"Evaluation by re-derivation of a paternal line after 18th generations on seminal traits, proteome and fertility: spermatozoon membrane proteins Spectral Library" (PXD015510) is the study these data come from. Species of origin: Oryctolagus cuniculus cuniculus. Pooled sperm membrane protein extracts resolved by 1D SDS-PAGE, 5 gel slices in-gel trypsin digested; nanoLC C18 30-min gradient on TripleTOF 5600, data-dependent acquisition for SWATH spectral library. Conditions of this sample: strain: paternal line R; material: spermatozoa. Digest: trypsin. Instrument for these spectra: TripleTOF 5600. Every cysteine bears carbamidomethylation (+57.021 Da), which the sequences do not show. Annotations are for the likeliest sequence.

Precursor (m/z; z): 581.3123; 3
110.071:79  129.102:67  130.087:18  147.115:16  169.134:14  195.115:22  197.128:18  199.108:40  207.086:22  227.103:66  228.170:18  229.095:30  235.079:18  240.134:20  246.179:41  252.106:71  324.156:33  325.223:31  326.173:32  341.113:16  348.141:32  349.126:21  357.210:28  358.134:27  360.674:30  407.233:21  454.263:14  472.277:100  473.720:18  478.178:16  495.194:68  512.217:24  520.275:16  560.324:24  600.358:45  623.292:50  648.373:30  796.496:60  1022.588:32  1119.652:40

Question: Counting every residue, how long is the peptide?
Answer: The peptide has 15 residues.

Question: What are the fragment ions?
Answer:
imm. H	110.071
y1-H2O	129.102
y1-NH3	130.087
y1	147.115
internal PV-CO	169.134
internal PV	197.128
internal PE-CO	199.108
internal PE	227.103
y2-H2O	228.170
internal NN	229.095
b2-NH3	235.079
y2	246.179
b2	252.106
internal PPE	324.156
internal PVK	325.223
internal EPV	326.173
b3-H2O	348.141
b3-NH3	349.126
y3-H2O	357.210
internal NNE	358.134
b6++	360.674
y4-H2O	454.263
y4	472.277
b8++	473.720
b4	495.194
internal PPEPV	520.275
y10++	560.324
b5	623.292
internal PPEPVK	648.373
y7	796.496
y9	1022.588
y10	1119.652

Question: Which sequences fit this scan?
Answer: HNNEKPPEPVKPEVK
Reliability: high

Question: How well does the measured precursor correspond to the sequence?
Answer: The mass error is -0.5 ppm, as the calculated m/z is 581.3126.